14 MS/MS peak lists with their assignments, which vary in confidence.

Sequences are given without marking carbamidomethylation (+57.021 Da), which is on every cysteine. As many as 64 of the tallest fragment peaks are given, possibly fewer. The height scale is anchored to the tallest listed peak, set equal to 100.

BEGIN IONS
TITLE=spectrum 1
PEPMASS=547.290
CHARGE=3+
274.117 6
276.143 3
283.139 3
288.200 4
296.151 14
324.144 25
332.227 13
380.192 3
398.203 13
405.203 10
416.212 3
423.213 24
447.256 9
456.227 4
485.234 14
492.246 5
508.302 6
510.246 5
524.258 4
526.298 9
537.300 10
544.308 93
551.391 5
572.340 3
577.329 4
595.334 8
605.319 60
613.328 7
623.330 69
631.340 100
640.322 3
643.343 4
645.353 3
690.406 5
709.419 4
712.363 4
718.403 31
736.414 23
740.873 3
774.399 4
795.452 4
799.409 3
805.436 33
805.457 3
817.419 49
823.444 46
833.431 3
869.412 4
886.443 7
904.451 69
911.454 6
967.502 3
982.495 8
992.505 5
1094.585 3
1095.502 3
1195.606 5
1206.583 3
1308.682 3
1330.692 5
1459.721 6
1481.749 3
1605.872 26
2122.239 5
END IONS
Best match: HWVLSISWSPDGKK
Estimated confidence: 98%
Theoretical neutral mass: 1638.8518 Da
Intensity explained: 78%
Bond coverage: 9 of 13
Order taken from the database: H1-W2, L4-S5, G12-K14
Fragment assignments:
332.227: y(3)
447.256: y(4)
544.308: y(5)
631.340: y(6)
817.419: y(7)
904.451: y(8)
324.144: b(2)
423.213: b(3)
623.330: b(5)
736.414: b(6)
823.444: b(7)
526.298: y(5)-H2O
613.328: y(6)-H2O
799.409: y(7)-H2O
886.443: y(8)-H2O
405.203: b(3)-H2O
605.319: b(5)-H2O
718.403: b(6)-H2O
805.436: b(7)-H2O
296.151: a(2)
595.334: a(5)
795.452: a(7)
274.117: SW internal
398.203: PDGK internal

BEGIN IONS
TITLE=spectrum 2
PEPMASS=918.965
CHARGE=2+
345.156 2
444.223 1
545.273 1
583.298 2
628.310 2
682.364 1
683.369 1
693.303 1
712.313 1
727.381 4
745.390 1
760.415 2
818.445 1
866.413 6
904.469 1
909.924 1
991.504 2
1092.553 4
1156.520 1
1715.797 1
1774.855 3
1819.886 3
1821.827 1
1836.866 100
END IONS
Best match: ACLVTTVTSSGPSQSTIK
Estimated confidence: 90%
Theoretical neutral mass: 1835.9299 Da
Intensity explained: 14%
Bond coverage: 7 of 17
Order taken from the database: A1-L3, T6-V7, S10-G11, P12-K18
Fragment assignments:
760.415: y(7)
904.469: y(9)
991.504: y(10)
1092.553: y(11)
345.156: b(3)
444.223: b(4)
545.273: b(5)
745.390: b(7)
628.310: b(6)-H2O
727.381: b(7)-H2O

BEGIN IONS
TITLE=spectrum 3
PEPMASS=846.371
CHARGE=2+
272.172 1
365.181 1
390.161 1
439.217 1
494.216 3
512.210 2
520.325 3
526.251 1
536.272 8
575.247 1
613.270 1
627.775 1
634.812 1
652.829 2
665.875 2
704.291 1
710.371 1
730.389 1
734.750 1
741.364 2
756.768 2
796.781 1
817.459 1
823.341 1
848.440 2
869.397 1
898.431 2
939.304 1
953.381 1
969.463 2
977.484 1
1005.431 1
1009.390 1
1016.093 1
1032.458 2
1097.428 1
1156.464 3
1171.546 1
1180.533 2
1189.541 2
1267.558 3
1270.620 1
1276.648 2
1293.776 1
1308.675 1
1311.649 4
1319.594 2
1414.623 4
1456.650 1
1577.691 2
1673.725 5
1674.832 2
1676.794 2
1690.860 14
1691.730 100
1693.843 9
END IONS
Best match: GGYFSSSHEGFPYEK
Estimated confidence: 90%
Theoretical neutral mass: 1690.7264 Da
Intensity explained: 59%
Bond coverage: 8 of 14
Order taken from the database: S6-H8, E9-G10, Y13-K15
Fragment assignments:
439.217: y(3)
536.272: y(4)
869.397: y(7)
1180.533: y(10)
1267.558: y(11)
1414.623: y(12)
1577.691: y(13)
512.210: b(5)
823.341: b(8)
1009.390: b(10)
1156.464: b(11)
1691.730: precursor

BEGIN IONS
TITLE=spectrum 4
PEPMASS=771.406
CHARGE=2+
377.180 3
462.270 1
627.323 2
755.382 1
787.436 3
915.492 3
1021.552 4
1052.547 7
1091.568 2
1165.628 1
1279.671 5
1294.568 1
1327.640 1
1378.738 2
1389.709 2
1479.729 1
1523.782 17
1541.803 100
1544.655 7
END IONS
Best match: YVNIHQQLLEER
Estimated confidence: 99%
Theoretical neutral mass: 1540.7998 Da
Intensity explained: 78%
Bond coverage: 6 of 11
Order taken from the database: Q7-R12
Fragment assignments:
787.436: y(6)
915.492: y(7)
1052.547: y(8)
1165.628: y(9)
1279.671: y(10)
1378.738: y(11)
377.180: b(3)
627.323: b(5)
755.382: b(6)
1541.803: precursor

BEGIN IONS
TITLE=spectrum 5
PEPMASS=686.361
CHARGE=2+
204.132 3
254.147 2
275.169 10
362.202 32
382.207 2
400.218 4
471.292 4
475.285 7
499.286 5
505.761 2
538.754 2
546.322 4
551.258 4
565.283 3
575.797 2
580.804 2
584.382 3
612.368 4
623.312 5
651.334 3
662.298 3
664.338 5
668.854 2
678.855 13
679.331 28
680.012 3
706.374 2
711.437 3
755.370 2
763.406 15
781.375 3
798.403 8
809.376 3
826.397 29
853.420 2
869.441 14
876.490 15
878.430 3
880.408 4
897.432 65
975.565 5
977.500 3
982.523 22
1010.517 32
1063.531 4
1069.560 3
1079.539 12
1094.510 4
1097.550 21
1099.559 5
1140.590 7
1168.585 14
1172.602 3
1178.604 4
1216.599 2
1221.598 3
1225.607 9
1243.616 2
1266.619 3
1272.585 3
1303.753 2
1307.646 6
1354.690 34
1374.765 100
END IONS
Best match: RGFGFGGFAISAGK
Estimated confidence: 99%
Theoretical neutral mass: 1370.7095 Da
Intensity explained: 54%
Bond coverage: 8 of 13
Order taken from the database: R1-F5
Fragment assignments:
204.132: y(2)
275.169: y(3)
362.202: y(4)
475.285: y(5)
546.322: y(6)
565.283: b(5)
679.331: b(7)
826.397: b(8)
897.432: b(9)
1010.517: b(10)
505.761: b(10)²⁺
1097.550: b(11)
1168.585: b(12)
1225.607: b(13)
1140.590: y(12)-H2O
662.298: b(7)-NH3
809.376: b(8)-NH3
880.408: b(9)-NH3
1079.539: b(11)-H2O
575.797: b(12)-H2O²⁺
651.334: a(7)
798.403: a(8)
869.441: a(9)
982.523: a(10)
1069.560: a(11)

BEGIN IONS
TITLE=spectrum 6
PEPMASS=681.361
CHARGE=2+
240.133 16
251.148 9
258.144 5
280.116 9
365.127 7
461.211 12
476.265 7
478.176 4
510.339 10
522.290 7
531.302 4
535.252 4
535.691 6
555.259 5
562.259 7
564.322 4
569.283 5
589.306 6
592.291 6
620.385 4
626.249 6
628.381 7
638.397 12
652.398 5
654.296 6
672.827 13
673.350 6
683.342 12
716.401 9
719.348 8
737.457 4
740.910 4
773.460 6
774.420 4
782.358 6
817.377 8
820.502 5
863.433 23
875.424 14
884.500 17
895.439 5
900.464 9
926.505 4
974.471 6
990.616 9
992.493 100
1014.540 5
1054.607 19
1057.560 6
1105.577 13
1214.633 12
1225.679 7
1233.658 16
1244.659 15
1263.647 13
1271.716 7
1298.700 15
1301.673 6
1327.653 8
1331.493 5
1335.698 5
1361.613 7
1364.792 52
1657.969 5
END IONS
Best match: FCGLM(+15.99)VQLLHK
Estimated confidence: 90%
Theoretical neutral mass: 1360.6995 Da
Intensity explained: 13%
Bond coverage: 6 of 10
Order taken from the database: M5-V6, L8-K11
Fragment assignments:
510.339: y(4)
638.397: y(5)
884.500: y(7)
1054.607: y(9)
1214.633: y(10)
365.127: b(3)
820.502: y(7)-CH4SO
1014.540: b(9)-CH4SO

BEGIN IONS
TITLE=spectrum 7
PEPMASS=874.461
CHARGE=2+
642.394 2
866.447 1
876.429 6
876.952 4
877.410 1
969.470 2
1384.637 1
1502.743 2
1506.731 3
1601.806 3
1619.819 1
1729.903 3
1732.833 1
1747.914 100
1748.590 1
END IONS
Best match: KLTWLHYLCTGEVK
Estimated confidence: 90%
Theoretical neutral mass: 1746.9127 Da
Intensity explained: 85%
Bond coverage: 6 of 13
Order taken from the database: T3-L5, Y7-E12
Fragment assignments:
969.470: y(8)
1506.731: y(12)
1619.819: y(13)
642.394: b(5)
1502.743: b(12)
1601.806: b(13)
1747.914: precursor

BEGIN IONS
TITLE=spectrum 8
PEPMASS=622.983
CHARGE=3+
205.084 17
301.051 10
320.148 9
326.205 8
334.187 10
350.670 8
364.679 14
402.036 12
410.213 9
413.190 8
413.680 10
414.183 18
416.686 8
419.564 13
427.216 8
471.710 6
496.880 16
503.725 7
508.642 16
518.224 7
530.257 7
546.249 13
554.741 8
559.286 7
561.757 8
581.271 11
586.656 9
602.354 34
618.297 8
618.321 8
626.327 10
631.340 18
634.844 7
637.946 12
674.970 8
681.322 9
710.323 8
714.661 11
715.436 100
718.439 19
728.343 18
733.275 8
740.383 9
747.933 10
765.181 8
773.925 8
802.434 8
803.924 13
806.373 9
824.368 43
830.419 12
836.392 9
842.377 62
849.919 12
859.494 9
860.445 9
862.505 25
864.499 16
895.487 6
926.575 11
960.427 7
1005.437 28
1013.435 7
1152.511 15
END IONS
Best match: QHIDSFNYFINVEIK
Estimated confidence: 90%
Theoretical neutral mass: 1865.9312 Da
Intensity explained: 40%
Bond coverage: 6 of 14
Order taken from the database: Q1-S5, N11-K15
Fragment assignments:
602.354: y(5)
715.436: y(6)
862.505: y(7)
581.271: b(5)
728.343: b(6)
842.377: b(7)
1005.437: b(8)
1152.511: b(9)
634.844: y(10)-H2O²⁺
710.323: b(6)-H2O
824.368: b(7)-H2O
681.322: b(11)-H2O²⁺

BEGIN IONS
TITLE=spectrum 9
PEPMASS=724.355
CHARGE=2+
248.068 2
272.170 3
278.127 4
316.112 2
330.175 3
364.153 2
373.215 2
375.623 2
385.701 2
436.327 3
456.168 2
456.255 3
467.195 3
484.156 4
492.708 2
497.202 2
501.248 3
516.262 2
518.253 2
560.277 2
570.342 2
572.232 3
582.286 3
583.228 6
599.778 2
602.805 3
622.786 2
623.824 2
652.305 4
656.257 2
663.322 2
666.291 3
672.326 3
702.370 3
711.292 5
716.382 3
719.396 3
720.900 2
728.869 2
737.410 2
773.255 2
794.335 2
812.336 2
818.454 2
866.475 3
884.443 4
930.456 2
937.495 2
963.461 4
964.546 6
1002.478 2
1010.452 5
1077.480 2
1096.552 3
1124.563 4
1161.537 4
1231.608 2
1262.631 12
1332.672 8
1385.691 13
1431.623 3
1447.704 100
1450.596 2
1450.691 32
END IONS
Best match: DAHCVQTVGSVFK
Estimated confidence: 90%
Theoretical neutral mass: 1446.6925 Da
Intensity explained: 44%
Bond coverage: 6 of 12
Order taken from the database: A2-H3, V8-K13
Fragment assignments:
737.410: y(7)
964.546: y(9)
1124.563: y(10)
1332.672: y(12)
484.156: b(4)
583.228: b(5)
711.292: b(6)
812.336: b(7)
719.396: y(7)-H2O
794.335: b(7)-H2O
456.168: a(4)
1447.704: precursor

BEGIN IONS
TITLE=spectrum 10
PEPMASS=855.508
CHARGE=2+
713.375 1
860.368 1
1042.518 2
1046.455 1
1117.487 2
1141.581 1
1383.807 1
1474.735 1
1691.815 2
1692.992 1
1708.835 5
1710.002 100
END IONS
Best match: LNVAIVRPSIVGASWK
Estimated confidence: 60%
Fragment assignments:
1383.807: y(13)
1710.002: precursor

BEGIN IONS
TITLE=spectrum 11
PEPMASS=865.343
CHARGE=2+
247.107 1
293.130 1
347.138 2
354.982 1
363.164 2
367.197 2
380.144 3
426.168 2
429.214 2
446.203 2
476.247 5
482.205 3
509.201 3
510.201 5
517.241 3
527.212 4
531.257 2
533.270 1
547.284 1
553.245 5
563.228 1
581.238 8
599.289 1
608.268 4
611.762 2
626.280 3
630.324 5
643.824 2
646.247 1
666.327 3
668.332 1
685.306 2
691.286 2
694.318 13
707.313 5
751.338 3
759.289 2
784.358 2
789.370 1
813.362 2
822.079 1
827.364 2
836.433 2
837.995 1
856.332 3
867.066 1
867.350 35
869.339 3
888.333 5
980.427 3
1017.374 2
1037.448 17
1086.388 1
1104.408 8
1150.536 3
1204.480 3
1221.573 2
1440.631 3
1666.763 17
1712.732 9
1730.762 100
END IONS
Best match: FDYTVSEENYM(+15.99)CR
Estimated confidence: 90%
Theoretical neutral mass: 1728.6760 Da
Intensity explained: 10%
Bond coverage: 6 of 12
Order taken from the database: F1-Y3, N9-R13
Fragment assignments:
759.289: y(5)
888.333: y(6)
1017.374: y(7)
1104.408: y(8)
426.168: b(3)
527.212: b(4)
626.280: b(5)
1086.388: y(8)-H2O
608.268: b(5)-H2O
856.332: precursor-H2O²⁺

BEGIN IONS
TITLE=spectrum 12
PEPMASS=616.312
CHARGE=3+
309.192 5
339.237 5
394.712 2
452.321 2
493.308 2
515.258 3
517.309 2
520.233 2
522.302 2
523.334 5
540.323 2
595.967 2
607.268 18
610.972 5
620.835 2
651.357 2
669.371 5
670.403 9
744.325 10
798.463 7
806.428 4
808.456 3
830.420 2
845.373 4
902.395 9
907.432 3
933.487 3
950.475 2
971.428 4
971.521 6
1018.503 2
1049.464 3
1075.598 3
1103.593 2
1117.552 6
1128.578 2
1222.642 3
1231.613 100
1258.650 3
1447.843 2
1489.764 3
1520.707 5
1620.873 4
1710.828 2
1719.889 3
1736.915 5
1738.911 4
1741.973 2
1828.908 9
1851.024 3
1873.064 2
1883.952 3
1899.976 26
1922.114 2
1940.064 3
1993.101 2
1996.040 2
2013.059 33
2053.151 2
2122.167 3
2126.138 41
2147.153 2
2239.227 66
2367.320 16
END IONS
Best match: GLRPVFQFGTHSESER
Estimated confidence: 99%
Theoretical neutral mass: 1845.9122 Da
Intensity explained: 16%
Bond coverage: 9 of 15
Order taken from the database: G1-R3, P4-V5, E13-R16
Fragment assignments:
520.233: y(4)
607.268: y(5)
744.325: y(6)
845.373: y(7)
902.395: y(8)
1049.464: y(9)
1520.707: y(13)
523.334: b(5)
670.403: b(6)
798.463: b(7)
1103.593: b(10)
620.835: b(11)²⁺
1222.642: b(11)-H2O
1075.598: a(10)

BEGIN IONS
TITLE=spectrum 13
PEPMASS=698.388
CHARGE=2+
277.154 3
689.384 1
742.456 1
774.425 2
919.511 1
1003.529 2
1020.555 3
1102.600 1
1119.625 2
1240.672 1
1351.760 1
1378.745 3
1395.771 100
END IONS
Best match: YIVTQYSLRPR
Estimated confidence: 90%
Theoretical neutral mass: 1394.7670 Da
Intensity explained: 94%
Bond coverage: 3 of 10
Order taken from the database: Y1-I2, Q5-R11
Fragment assignments:
919.511: y(7)
1020.555: y(8)
1119.625: y(9)
277.154: b(2)
774.425: y(6)-NH3
1003.529: y(8)-NH3
1102.600: y(9)-NH3
689.384: precursor-H2O²⁺
1395.771: precursor

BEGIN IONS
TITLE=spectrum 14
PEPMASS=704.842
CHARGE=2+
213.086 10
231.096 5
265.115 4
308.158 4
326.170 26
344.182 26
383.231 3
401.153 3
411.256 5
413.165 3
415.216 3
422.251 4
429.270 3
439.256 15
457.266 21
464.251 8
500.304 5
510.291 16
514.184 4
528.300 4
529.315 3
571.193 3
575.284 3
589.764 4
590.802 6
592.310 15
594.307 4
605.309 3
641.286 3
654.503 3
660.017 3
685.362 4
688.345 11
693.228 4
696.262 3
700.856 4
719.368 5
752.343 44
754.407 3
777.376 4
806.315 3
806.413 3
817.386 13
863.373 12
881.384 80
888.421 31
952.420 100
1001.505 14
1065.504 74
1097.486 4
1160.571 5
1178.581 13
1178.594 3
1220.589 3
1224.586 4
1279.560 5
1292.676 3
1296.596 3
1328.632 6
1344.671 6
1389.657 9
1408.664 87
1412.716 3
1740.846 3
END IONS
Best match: ETILAECQGM(+15.99)IK
Estimated confidence: 99%
Theoretical neutral mass: 1407.6738 Da
Intensity explained: 69%
Bond coverage: 7 of 11
Order taken from the database: E1-T2, G9-K12
Fragment assignments:
464.251: y(4)
592.310: y(5)
752.343: y(6)
881.384: y(7)
952.420: y(8)
1065.504: y(9)
1178.594: y(10)
231.096: b(2)
344.182: b(3)
457.266: b(4)
528.300: b(5)
817.386: b(7)
575.284: y(5)-NH3
688.345: y(6)-CH4SO
863.373: y(7)-H2O
888.421: y(8)-CH4SO
1001.505: y(9)-CH4SO
1160.571: y(10)-H2O
213.086: b(2)-H2O
326.170: b(3)-H2O
439.256: b(4)-H2O
510.291: b(5)-H2O
429.270: a(4)
500.304: a(5)

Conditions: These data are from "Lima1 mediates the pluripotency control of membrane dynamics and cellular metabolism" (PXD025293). The biological material was derived from Mus musculus. Digested with trypsin. Which instrument? timsTOF Pro. Where isotope peaks gave a fragment's charge, it was converted to its singly charged m/z.